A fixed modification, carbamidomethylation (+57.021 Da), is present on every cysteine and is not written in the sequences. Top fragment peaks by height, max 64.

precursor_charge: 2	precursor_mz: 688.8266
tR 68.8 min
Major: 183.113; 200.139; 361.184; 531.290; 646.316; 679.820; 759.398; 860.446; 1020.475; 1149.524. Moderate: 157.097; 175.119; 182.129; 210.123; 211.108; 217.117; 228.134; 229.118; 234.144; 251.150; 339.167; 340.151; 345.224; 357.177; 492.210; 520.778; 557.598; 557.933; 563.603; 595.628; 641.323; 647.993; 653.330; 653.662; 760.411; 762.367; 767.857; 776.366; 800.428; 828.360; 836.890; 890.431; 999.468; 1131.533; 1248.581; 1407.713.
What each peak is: 679.820 = p-H2O++, 1149.524 = y10, 531.290 = y5, 200.139 = a2, 646.316 = y6, 860.446 = y8, 1020.475 = y9, 759.398 = y7, 361.184 = y3, 228.134 = b2, 340.151 = b3-NH3, 175.119 = y1, 210.123 = b2-H2O, 211.108 = b2-NH3, 357.177 = b3, 828.360 = b7-H2O, 339.167 = b3-H2O, 1248.581 = y11, 229.118 = internal-VE
Top candidate: QVECTIN(deam)GIGER
Chance of being right: 99%
Mods: deamidation on N7
Molecular formula: C55H93N17O22S
Monoisotopic mass: 1375.6402 Da
Precursor error: -1.1 ppm
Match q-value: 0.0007
Protein: 2-isopropylmalate synthase (leuA, O67862)
Organism: Aquifex aeolicus
Neutral mass: 1375.639 Da
Order not fixed by the main ion series: G8-I9, G10-E11

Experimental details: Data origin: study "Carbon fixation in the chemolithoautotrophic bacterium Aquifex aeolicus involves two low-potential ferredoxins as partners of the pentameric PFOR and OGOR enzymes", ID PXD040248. Source species: Aquifex aeolicus. Recorded for this sample: strain: VF5; material: cells; medium: SME mineral medium with H2/CO2 and thiosulfate; time: late exponential phase; extract: soluble fraction. Protease for the digest: trypsin. Acquisition details: instrument Q Exactive, fragmentation HCD.